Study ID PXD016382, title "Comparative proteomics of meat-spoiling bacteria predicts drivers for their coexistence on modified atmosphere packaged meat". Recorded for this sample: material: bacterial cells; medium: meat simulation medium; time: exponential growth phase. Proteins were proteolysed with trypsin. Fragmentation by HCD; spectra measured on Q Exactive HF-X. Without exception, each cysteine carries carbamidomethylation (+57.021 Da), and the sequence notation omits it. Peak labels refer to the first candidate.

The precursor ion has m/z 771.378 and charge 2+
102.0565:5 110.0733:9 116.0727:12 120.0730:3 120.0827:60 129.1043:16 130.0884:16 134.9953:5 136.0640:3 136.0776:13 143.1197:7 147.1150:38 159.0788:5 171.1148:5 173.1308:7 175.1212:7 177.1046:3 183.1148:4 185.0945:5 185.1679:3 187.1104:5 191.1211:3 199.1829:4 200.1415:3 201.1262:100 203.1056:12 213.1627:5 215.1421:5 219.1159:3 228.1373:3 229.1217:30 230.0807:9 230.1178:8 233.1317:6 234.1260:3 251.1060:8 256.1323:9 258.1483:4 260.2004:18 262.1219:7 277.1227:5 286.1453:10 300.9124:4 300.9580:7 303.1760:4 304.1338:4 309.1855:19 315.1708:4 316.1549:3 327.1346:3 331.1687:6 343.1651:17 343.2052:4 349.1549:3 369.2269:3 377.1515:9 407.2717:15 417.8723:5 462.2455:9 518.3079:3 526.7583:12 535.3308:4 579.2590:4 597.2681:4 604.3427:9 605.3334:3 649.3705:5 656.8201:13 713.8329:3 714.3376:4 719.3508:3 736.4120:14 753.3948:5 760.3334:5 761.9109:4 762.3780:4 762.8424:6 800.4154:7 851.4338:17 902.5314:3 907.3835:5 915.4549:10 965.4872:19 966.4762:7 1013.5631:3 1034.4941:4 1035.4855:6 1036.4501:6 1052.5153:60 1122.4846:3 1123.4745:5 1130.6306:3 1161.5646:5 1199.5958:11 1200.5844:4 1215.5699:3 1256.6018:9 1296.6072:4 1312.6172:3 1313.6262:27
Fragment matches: F immonium (120.0827) | y1-H2O (129.1043) | y1-NH3 (130.0884) | int IG-CO (143.1197) | y1 (147.1150) | int IG (171.1148) | a2 (201.1262) | int IGG (228.1373) | b2 (229.1217) | int ND (230.0807) | a3 (258.1483) | y2 (260.2004) | int GGF (262.1219) | b3 (286.1453) | a4 (315.1708) | b4 (343.1651) | int FSN (349.1549) | y3 (407.2717) | y4-NH3 (518.3079) | y9^2+ (526.7583) | y4 (535.3308) | y5 (649.3705) | y6 (736.4120) | p-H2O^2+ (762.3780) | y7 (851.4338) | y8 (965.4872) | y9-H2O (1034.4941) | y9-NH3 (1035.4855) | y9 (1052.5153) | y10 (1199.5958) | y11 (1256.6018) | y12-NH3 (1296.6072) | y12 (1313.6262)
Leading candidate: DIGGFSNDSNQFIK - 99%
Mods: none
Formula: C67H100N18O24
Calculated monoisotopic mass: 1540.7158 Da
Bonds covered: 12 of 13